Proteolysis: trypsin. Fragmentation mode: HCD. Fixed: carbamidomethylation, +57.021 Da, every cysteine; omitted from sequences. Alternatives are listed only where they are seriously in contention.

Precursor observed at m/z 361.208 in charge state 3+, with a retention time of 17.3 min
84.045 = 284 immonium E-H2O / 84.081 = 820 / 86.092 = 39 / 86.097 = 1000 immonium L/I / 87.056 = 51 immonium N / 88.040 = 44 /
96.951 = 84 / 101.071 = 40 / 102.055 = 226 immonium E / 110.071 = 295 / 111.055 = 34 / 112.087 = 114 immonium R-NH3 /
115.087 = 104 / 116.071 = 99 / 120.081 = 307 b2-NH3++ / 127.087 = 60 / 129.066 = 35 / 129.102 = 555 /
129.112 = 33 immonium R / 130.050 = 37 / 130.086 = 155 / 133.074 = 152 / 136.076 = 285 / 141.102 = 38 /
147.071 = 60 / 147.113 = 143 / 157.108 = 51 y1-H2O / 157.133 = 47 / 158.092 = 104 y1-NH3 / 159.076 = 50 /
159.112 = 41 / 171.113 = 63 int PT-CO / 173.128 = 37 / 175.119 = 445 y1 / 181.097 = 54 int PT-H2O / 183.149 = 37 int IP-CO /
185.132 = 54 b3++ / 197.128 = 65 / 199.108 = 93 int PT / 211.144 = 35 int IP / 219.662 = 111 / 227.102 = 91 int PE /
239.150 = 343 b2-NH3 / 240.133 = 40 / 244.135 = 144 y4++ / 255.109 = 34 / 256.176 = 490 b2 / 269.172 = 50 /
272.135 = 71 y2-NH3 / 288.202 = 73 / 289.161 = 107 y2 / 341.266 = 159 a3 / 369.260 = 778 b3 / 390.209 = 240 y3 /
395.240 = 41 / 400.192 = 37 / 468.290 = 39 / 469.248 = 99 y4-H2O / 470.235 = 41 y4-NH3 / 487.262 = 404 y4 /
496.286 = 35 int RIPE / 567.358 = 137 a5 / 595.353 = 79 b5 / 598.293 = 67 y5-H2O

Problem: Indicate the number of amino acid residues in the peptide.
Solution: It contains 9 residues.

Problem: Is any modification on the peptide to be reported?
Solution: None.

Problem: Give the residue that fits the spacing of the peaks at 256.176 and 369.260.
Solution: The spacing comes out at 113.084. That corresponds to leucine or isoleucine (L/I), residue mass 113.084.

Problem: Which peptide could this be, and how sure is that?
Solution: VRIPEPTNR (99%)

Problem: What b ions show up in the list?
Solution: b2, b3 and b5.

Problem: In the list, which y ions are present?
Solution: y1, y2, y3 and y4.

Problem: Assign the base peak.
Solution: Ion: immonium L/I. m/z: 86.097. Corresponds to the immonium ion of leucine or isoleucine.

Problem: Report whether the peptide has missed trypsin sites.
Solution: The count is 1, after R2.